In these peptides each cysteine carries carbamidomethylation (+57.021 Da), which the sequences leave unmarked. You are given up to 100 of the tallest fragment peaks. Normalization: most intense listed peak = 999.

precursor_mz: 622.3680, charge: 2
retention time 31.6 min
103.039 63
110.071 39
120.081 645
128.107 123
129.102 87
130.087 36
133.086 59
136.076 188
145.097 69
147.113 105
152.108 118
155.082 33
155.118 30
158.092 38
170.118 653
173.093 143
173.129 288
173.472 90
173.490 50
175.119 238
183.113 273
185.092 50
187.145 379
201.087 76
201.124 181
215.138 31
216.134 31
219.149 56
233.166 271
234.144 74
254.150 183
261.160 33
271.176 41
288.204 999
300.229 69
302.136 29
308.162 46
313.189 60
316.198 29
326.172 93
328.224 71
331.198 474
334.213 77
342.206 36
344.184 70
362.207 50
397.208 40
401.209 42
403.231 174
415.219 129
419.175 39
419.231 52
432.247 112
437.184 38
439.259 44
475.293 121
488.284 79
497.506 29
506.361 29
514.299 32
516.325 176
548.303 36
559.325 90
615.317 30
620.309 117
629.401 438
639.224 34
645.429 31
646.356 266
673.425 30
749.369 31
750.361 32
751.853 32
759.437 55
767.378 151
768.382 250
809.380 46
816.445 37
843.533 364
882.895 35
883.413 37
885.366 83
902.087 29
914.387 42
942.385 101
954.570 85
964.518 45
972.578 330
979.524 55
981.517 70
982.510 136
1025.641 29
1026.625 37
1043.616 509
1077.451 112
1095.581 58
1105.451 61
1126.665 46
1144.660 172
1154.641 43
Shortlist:
- VTAEK(hib)LIDLR (prob. 0.90)
Modified residues: hydroxyisobutyrylation on K5
Calculated monoisotopic mass: 1242.7184 Da
Error: +2.5 ppm
Cleavages seen: 8 of 9
Organism: Mus musculus
Matched peaks:
* 158.092 = y1-17
* 173.129 = a2
* 175.119 = y1
* 183.113 = b2-18
* 201.124 = b2
* 254.150 = b3-18
* 271.176 = y2-17
* 288.204 = y2
* 302.136 = internal TAE
* 342.206 = internal LID
* 397.208 = internal AEK(hib)-18
* 401.209 = b4
* 403.231 = y3
* 415.219 = internal AEK(hib)
* 629.401 = y5
* 843.533 = y6
* 954.570 = y7-18
* 972.578 = y7
* 1043.616 = y8
* 1144.660 = y9

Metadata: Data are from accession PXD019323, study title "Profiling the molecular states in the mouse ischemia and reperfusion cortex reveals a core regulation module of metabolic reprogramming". Sample source (organism): Mus musculus. The sample was digested using trypsin. Instrument used: Q Exactive Plus. Fragmentation used: HCD.